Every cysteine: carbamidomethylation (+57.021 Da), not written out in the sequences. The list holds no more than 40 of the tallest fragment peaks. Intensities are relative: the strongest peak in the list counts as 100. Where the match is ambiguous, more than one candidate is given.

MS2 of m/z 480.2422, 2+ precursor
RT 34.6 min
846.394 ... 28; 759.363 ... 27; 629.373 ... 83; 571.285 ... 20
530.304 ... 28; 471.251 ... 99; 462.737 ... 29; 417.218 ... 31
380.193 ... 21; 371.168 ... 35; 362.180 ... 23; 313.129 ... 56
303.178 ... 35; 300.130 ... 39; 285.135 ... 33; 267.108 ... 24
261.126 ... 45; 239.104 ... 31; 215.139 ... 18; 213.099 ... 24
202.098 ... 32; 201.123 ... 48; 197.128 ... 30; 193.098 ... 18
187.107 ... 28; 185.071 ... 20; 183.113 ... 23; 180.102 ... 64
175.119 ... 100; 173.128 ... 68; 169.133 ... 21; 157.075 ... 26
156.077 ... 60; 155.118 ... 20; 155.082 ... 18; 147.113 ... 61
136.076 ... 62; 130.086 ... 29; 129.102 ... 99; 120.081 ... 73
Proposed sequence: LSSTSLASGH - 0.99
Modified residues: none
Mass error: -2.2 ppm
Matched intensity: 23%
Neutral mass: 958.470 Da
Peptide ends: one end was not made by the enzyme
Order not shown by the fragments: S3-T4, S5-L6
Peaks accounted for:
m/z 156.08: y1+
m/z 173.13: a2+
m/z 183.11: b2-H2O+
m/z 201.12: b2+
m/z 213.10: y2+
m/z 300.13: y3+
m/z 371.17: y4+
m/z 571.29: y6+
m/z 759.36: y8+
m/z 846.39: y9+

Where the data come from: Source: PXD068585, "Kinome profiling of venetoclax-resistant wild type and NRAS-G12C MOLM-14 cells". The sample was prepared from Homo sapiens. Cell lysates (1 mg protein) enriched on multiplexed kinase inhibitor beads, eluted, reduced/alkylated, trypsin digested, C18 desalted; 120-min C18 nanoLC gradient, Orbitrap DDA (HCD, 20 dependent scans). Recorded for this sample: strain: MOLM-14; material: cells; genotype: NRAS G12C; extract: multiplexed kinase inhibitor bead enrichment. Digested with trypsin. Instrument: Q Exactive HF; fragmentation: HCD.